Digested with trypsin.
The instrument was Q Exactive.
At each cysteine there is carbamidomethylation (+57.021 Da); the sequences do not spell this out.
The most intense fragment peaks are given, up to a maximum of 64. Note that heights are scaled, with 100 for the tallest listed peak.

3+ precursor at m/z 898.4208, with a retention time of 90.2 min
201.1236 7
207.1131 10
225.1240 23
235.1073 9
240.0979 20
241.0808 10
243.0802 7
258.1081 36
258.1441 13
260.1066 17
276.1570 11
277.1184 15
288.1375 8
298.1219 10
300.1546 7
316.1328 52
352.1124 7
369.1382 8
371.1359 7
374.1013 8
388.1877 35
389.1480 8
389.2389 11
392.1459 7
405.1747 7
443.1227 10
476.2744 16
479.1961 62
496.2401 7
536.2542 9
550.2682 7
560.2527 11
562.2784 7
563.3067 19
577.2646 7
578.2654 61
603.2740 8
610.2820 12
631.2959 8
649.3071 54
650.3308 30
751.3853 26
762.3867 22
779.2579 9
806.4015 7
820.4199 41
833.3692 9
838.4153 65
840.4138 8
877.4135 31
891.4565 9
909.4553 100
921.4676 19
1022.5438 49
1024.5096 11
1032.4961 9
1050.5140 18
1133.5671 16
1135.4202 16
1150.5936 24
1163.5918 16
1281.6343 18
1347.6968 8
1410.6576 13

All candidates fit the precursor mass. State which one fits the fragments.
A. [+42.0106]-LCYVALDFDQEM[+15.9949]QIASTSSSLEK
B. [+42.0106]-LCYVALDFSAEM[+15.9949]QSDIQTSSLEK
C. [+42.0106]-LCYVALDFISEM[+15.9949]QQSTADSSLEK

Candidate A.

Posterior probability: 0.90
Assigned peaks: 201.1236: internal SL, 240.0979: internal QE-H2O, 258.1081: internal QE, 258.1441: y2-H2O, 276.1570: y2, 288.1375: a2, 298.1219: b2-H2O, 300.1546: internal ALD, 316.1328: b2, 389.2389: y3, 476.2744: y4, 479.1961: b3, 550.2682: a4, 560.2527: b4-H2O, 563.3067: y5, 578.2654: b4, 631.2959: b5-H2O, 649.3071: b5, 650.3308: y6, 751.3853: y7, 762.3867: b6, 838.4153: y8, 877.4135: b7, 891.4565: y9-H2O, 909.4553: y9, 1022.5438: y10, 1133.5671: y11-NH3, 1150.5936: y11